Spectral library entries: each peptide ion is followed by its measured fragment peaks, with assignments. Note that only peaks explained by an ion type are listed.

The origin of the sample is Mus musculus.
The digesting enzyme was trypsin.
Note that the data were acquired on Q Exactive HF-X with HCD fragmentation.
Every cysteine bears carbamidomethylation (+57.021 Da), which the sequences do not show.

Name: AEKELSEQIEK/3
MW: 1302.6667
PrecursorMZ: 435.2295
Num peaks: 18
101.072 38 imm(Q)
102.056 43 imm(E)
129.103 100 y1-H2O
130.087 35 y1-NH3
147.113 49 y1
173.092 29 a2
201.086 14 b2
258.145 20 y2-H2O
276.156 16 y2
389.239 19 y3
423.724 22 y7++
458.223 20 b4
500.276 22 y4-NH3
517.303 13 y4
552.302 13 y9++
646.345 13 y5
733.377 16 y6
975.510 12 y8
Posterior probability: 99%